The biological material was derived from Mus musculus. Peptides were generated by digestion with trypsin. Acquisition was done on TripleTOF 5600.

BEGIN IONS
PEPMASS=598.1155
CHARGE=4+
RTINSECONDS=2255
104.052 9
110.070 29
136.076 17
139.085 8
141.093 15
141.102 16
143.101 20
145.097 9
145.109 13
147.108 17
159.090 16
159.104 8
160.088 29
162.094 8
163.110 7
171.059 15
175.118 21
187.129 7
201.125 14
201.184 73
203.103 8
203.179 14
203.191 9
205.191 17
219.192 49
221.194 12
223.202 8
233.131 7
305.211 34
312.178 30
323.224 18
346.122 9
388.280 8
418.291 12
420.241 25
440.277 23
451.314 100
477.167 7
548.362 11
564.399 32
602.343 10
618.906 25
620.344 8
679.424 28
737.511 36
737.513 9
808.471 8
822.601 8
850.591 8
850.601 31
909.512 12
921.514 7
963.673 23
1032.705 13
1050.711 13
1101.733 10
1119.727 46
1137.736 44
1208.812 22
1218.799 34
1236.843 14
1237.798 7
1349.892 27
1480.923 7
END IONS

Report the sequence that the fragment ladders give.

Precursor m/z = 598.1155, charge = 4+, neutral mass = 2388.433 Da.

y ladder as read from the C-terminus, with water plus a proton (19.018) as the base:
y1 451.314: +432.296 = K(+304.21)
y2 564.399: +113.085 = L/I
y3 679.424: +115.025 = D
y4 808.471: +129.047 = E
y5 909.512: +101.041 = T
Gap from the last y ion to MH+: 1479.93 = a gap (residues unknown)

b-ion series, N-terminus onward, starting at 1.007 (a proton):
b1 737.513: +736.506 = K(+304.21) with the terminal +304.21
b2 850.601: +113.088 = L/I
b3 963.673: +113.072 = L/I
b4 1050.711: +87.038 = S
b5 1137.736: +87.025 = S
b7 1349.892: +212.156 = tentatively L/I + V, order unknown
b8 1480.923: +131.031 = M

Sequence with mass gaps: (+304.21)-K(+304.21)LLSS[212.156 Da]MTEDLK(+304.21). Leu and Ile weigh the same, so both are written L.

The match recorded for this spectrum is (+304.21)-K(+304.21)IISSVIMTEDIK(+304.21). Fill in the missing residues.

Gap 212.156 -> VI (212.152)
Peptide mass: 2388.443 Da (calculated).

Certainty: firm, 99%
Marked peaks: y1 at 451.314; y2 at 564.399; y3 at 679.424; y4 at 808.471; y5 at 909.512; b1 at 737.513; b2 at 850.601; b3 at 963.673; b4 at 1050.711; b5 at 1137.736; b6 2+ at 618.906; b7 at 1349.892; b8 at 1480.923; b4-H2O at 1032.705; b5-H2O at 1119.727; b6-H2O at 1218.799; a2 at 822.601; internal-TED at 346.122; immonium M at 104.052; cleaved tag at 305.211